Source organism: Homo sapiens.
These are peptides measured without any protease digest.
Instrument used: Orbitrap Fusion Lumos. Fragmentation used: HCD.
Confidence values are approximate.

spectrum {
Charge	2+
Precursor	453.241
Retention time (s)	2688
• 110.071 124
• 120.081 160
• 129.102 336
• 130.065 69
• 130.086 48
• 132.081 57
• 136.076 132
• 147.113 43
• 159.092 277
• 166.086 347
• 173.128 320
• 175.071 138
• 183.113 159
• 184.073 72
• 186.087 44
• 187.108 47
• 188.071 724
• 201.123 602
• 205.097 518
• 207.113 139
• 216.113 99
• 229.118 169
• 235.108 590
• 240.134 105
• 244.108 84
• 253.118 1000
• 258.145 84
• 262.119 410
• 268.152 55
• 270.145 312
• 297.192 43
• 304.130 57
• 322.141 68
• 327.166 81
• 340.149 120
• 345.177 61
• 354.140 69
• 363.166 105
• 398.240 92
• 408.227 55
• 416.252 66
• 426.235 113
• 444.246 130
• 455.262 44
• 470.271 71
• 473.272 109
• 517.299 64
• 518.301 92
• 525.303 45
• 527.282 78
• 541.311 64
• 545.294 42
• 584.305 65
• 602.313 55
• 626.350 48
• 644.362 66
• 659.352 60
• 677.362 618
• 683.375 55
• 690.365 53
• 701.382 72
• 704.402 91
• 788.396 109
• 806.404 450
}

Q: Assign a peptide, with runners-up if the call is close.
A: VEKSVTGW
Certainty: secure
Next best: none

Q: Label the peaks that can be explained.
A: 159.092 is Imm-W, 201.123 is a2, 205.097 is y1, 229.118 is b2, 240.134 is internal-VTG-H2O, 244.108 is y2-H2O, 258.145 is internal-VTG, 262.119 is y2, 327.166 is internal-EKS-H2O, 345.177 is internal-EKS, 363.166 is y3, 416.252 is a4, 426.235 is b4-H2O, 444.246 is b4, 525.303 is b5-H2O, 626.350 is b6-H2O, 644.362 is b6, 659.352 is y6-H2O, 677.362 is y6, 683.375 is b7-H2O, 701.382 is b7, 788.396 is y7-H2O, 806.404 is y7

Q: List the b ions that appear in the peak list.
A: b2, b4, b6 and b7.

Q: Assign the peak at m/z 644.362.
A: m/z 644.362 is b6: the first 6 residues (VEKSVT), charge 1+.

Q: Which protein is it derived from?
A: Carbamoyl-phosphate synthase [ammonia], mitochondrial (CPS1, P31327), residues 622 to 629.